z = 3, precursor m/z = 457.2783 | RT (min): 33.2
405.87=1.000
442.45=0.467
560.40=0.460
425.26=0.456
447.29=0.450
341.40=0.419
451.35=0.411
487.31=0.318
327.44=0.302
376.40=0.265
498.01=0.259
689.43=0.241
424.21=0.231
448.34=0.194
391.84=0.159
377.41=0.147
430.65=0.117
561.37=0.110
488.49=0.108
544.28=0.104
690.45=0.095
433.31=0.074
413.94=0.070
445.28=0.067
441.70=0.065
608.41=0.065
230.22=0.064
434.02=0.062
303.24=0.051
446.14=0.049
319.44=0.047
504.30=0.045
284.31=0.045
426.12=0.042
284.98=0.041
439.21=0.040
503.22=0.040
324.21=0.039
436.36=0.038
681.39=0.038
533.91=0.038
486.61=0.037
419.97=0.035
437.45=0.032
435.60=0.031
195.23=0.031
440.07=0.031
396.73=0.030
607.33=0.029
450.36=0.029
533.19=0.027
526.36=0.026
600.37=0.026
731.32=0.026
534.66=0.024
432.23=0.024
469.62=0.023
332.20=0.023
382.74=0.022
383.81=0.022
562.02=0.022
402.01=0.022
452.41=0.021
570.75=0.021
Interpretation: K(tmt)EGHELAK(tmt)
Certainty: medium
Next best: (tmt)-KEGHELAK(tmt) (very low)
Same sequence; the site is what is uncertain.
Measured neutral mass: 1368.813 Da
Matched peaks under the best match:
b4++: 341.40
y1+: 376.40
b5++: 405.87
y6++: 442.45
y2+: 447.29
prec-H2O+++: 451.35
b2+: 487.31
b2+ isotope: 488.49
b7++ or y7-H2O++: 498.01
b3-H2O+: 526.36
b3+: 544.28
y3+: 560.40
y3+ isotope: 561.37
b4+: 681.39
y4+: 689.43
y4+ isotope: 690.45

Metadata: Species sampled: Paratrimastix pyriformis. Sample details: material: cells; tmt channels: differential centrifugation subcellular fractions (LOPIT). The protease here was trypsin. Precursors were fragmented using CID; instrument: Orbitrap Fusion. Fragment masses are of low resolution, good to about 0.5 m/z.